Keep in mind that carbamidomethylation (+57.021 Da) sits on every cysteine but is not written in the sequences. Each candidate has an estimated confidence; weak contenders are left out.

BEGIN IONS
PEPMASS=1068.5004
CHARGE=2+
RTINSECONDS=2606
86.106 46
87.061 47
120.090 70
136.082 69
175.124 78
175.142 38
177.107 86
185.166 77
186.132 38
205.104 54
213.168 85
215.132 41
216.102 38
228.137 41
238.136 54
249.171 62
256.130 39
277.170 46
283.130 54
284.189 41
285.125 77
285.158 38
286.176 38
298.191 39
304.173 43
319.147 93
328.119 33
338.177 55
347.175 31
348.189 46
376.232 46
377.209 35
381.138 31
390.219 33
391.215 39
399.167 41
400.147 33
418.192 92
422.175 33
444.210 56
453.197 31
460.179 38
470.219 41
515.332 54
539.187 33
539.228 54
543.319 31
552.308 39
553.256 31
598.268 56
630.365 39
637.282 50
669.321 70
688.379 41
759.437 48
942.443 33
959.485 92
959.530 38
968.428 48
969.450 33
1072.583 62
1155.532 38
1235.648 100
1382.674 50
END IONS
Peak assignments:
- 1235.648: y10+
- 1072.583: y9+
- 515.332: y4+
- 630.365: y5+
- 959.530: y8+
- 381.138: b4+
Suggested sequence: (pyro)-QGDPGTSQFYLSLEDNLLR
Confidence in the match: 90%
Elemental formula: C94H142N24O33 | Theoretical neutral mass: 2135.0171 Da | Explained intensity: 10% | Backbone bonds with an ion: 6 of 18 | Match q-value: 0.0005 | Observed mass: 2134.986 Da | Order taken from the database: Q1-P4, G5-F9, S12-E14, N16-R19

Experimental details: Recorded for this sample: organism: Helicobacter pylori. Digestion protease: trypsin.